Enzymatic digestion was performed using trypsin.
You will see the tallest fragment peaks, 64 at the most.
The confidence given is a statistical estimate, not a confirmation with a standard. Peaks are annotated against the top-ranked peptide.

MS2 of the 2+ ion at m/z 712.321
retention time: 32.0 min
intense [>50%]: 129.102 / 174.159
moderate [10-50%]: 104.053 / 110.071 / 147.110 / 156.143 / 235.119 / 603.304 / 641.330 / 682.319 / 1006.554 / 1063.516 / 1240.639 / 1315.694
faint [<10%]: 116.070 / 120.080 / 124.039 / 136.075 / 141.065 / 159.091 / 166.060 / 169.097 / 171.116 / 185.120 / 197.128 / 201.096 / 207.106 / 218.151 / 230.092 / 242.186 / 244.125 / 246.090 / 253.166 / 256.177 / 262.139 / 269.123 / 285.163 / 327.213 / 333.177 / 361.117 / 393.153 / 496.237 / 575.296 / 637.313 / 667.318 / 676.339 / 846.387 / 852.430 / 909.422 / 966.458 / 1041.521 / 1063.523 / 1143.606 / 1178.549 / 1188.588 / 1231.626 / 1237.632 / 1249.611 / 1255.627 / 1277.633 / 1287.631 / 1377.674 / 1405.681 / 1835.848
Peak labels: y1 147.110, y2 218.151, y3 333.177, y4 496.237, y5 682.319, y7 852.430, y8 966.458, y9 1063.523, y10 1178.549, b2 246.090, b3 361.117, y1-H2O 129.102, immonium M 104.053, immonium Y 136.075, immonium W 159.091
Shortlist:
1) MNDPNGLWYDAK - 0.99
Modified residues: none | Molecular formula: C63H90N16O20S | Calculated monoisotopic mass: 1422.6238 Da | Share of listed intensity explained: 34% | Backbone bonds with an ion: 9 of 11 | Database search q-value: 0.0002 | Precursor neutral mass: 1422.627 Da | Peptide ends: one end was not made by the enzyme | Order not shown by the fragments: M1-N2, G6-L7